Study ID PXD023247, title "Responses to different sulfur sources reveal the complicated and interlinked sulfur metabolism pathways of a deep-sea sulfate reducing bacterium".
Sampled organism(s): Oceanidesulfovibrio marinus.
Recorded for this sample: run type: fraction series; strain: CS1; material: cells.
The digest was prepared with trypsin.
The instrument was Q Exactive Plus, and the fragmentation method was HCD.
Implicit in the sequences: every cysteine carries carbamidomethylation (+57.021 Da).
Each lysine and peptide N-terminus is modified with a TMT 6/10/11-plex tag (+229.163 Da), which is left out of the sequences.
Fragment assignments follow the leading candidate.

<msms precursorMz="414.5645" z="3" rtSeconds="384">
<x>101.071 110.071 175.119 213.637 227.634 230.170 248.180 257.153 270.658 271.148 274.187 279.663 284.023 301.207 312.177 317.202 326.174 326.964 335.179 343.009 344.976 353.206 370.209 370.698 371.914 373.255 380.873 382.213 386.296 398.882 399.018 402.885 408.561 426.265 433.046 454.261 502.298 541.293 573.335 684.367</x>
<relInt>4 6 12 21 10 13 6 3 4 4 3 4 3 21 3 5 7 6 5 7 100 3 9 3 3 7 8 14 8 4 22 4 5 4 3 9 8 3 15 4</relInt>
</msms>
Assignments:
  573.335 y5+
  230.170 tag ion
  175.119 y1+
  227.634 b2++
  454.261 b2+
  502.298 y4+
  326.174 b4-H2O++
  373.255 y3+
  110.071 Imm-H
  335.179 b4++
  317.202 b1+
  408.561 precursor-H2O+++
  101.071 Imm-Q
  684.367 y6-NH3+
  271.148 b3++
  426.265 a2+
  541.293 b3+
  274.187 y2+
  370.698 b5++
Call: SHSQAEVVR
Match probability: 99%
Other contenders: nothing close
Modifications: only the fixed ones | Calculated monoisotopic mass: 1240.6727 Da | Error: -0.8 ppm | Intensity explained: 33% | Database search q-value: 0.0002 | Precursor neutral mass: 1240.672 Da | Order taken from the database: none